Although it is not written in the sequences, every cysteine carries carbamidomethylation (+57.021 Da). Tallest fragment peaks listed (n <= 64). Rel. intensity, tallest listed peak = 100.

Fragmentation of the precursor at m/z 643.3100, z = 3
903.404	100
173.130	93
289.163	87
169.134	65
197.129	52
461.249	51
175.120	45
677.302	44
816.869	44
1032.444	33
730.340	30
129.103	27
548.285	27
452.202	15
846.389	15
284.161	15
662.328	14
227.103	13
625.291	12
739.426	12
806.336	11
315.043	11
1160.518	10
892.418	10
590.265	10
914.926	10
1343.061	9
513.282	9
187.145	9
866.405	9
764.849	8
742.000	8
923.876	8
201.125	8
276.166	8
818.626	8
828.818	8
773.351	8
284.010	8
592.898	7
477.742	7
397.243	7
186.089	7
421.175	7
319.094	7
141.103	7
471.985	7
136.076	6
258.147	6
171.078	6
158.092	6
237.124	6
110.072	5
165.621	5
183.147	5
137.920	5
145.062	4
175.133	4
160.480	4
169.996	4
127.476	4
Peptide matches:
- VPVSGQEAKEPESWDGGR: 99%
PTMs: none; Chemical formula: C82H126N24O30; Calculated monoisotopic mass: 1926.9072 Da; Precursor mass error: +0.5 ppm; Observed mass: 1926.908 Da
Fragment assignments:
| m/z | ion |
|---|---|
| 175.120 | y1 |
| 289.163 | y3 |
| 590.265 | y5 |
| 677.302 | y6 |
| 806.336 | y7 |
| 903.404 | y8 |
| 452.202 | y8++ |
| 1032.444 | y9 |
| 1160.518 | y10 |
| 773.351 | y14++ |
| 816.869 | y15++ |
| 866.405 | y16++ |
| 914.926 | y17++ |
| 197.129 | b2 |
| 158.092 | y1-NH3 |
| 764.849 | y14-NH3++ |
| 169.134 | a2 |
| 145.062 | internal-SG |
| 186.089 | internal-GQ |
| 227.103 | internal-EP |
| 258.147 | internal-KE |
| 284.161 | internal-PVS |

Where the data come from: The sample was sourced from Homo sapiens. Precursors were fragmented using HCD.